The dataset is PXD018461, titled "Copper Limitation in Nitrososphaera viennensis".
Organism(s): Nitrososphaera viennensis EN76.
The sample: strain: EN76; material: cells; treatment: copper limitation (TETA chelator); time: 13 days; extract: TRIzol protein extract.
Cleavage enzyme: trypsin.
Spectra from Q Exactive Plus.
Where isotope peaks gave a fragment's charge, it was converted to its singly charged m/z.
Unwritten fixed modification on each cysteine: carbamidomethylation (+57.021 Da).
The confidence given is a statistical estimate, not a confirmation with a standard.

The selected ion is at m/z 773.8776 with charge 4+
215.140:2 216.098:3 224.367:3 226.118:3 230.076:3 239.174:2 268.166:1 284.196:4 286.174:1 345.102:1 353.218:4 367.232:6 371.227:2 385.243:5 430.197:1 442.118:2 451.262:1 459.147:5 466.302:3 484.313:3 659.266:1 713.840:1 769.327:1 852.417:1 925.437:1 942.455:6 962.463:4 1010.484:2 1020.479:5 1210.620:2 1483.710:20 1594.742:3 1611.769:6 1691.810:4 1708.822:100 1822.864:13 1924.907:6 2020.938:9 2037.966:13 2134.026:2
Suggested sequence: VAITVNDNDLNTNPQGTDRTTSGQEYIR (confidence 99%)
Mods: none | Chemical formula: C127H206N40O50 | Precursor mass error: +0.2 ppm | Cleavages seen: 14 of 27 | Order not fixed by the main ion series: V1-I3, N6-D9, T17-D18, R19-T21, S22-E25, Y26-R28
Peak assignments: y15 (1708.82), y13 (1483.71), y16 (1822.86), y18 (2037.97), b19-H2O (2020.94), b9 (942.46), y14 (1611.77), b4-H2O (367.23), b4 (385.24), internal NDND (459.15), y15-NH3 (1691.81), b3 (284.20), y17(2+) (962.46), b5 (484.31), b5-H2O (466.30), internal PQ (226.12), y14-NH3 (1594.74), internal NT (216.10), internal ND (230.08), internal IT (215.14), y19-NH3 (2134.03), y10 (1210.62), y18-H2O(2+) (1010.48), y7 (852.42), internal AIT-H2O (268.17), b9-NH3 (925.44), y12(2+) (713.84), internal DND (345.10), y3 (451.26), internal AIT (286.17)